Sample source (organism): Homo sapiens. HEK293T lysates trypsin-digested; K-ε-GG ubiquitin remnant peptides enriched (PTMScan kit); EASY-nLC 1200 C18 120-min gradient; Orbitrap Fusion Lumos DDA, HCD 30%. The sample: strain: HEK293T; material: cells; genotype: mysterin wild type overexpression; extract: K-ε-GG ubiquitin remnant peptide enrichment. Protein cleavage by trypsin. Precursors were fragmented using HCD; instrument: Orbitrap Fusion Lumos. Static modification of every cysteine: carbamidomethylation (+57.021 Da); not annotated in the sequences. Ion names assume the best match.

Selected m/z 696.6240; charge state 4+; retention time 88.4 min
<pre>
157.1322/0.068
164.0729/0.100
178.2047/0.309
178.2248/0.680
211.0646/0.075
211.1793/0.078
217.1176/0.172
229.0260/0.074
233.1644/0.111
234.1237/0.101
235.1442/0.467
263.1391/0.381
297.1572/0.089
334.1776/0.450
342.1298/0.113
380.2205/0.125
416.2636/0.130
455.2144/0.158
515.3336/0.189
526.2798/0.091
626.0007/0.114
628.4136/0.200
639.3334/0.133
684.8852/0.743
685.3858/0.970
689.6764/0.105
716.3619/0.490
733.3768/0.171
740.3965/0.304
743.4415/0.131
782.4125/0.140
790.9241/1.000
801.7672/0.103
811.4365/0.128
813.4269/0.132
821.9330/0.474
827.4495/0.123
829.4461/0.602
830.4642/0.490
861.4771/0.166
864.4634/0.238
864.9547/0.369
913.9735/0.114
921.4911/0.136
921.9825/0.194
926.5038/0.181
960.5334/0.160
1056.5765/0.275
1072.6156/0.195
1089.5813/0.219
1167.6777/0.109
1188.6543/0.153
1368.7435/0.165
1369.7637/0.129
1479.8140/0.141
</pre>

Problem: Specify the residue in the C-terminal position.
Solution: Arginine [R].

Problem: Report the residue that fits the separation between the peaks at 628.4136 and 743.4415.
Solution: With a residue mass of 115.0269, aspartate (D) matches the gap of 115.0279.

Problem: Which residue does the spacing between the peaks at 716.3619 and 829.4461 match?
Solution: Gap of 113.0842 observed, consistent with residue mass 113.0841 for leucine or isoleucine (L/I).

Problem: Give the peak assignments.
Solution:
297.16 → int. PAQ
416.26 → y3
515.33 → y4
628.41 → y5
684.89 → y11^2
685.39 → y11^2 M+1
716.36 → b6
743.44 → y6
782.41 → y13-NH3^2
790.92 → y13^2
811.44 → b7-H2O
829.45 → b7
830.46 → y7
864.46 → y14^2
921.49 → y15^2
1056.58 → b9
1072.62 → y8
1368.74 → y11

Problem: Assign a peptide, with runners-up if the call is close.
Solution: DKFPEVIINFPDPAQK(+114.04)SDIVQLR
How sure: 99%

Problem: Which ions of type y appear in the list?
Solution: y3, y4, y5, y6, y7, y8, y11, y13, y14 and y15.

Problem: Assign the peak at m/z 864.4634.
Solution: Peak at m/z 864.4634, assigned y14^2: the last 14 residues (FPDPAQKSDIVQLR), charge 2+.

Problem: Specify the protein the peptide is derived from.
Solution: Vigilin (HDLBP, Q00341), residues 535 to 557.